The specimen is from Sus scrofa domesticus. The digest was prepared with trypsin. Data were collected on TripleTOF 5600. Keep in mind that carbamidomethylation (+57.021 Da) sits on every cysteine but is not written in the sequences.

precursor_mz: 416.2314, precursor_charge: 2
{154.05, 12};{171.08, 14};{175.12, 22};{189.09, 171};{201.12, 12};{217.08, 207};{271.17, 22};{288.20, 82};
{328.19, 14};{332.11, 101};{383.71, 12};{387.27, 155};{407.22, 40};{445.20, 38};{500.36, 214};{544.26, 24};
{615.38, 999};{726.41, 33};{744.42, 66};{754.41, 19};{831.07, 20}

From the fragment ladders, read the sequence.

The precursor has m/z 416.2314 and charge 2+, which gives a neutral mass of 830.448 Da.

Reading the y ions from the C-terminus, with water plus a proton (19.018) as the start:
y1 175.12: +156.10 = R
y2 288.20: +113.08 = L/I
y3 387.27: +99.07 = V
y4 500.36: +113.09 = L/I
y5 615.38: +115.02 = D
y6 744.42: +129.04 = E
Remainder from the last y ion to MH+: 87.04 = S

Stepping through the b ions from the N-terminus, beginning from a proton (1.007):
b2 217.08: +216.07 = a gap, perhaps D + T, or E + S
b3 332.11: +115.03 = D
b4 445.20: +113.09 = L/I
b5 544.26: +99.06 = V
Step from the final b ion to the whole peptide (MH+ - H2O): 269.18 = a gap, perhaps L/I + R

The matched peptide is SEDLVLR, calculated mass 830.450 Da. The mass differences alone cannot distinguish L from I.

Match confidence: 0.99
Labelled peaks:
y_1+	175.12
a_2+	189.09
b_2+	217.08
y_2-NH3+	271.17
y_2+	288.20
b_3+	332.11
y_3+	387.27
prec-H2O++	407.22
b_4+	445.20
y_4+	500.36
b_5+	544.26
y_5+	615.38
y_6-H2O+	726.41
y_6+	744.42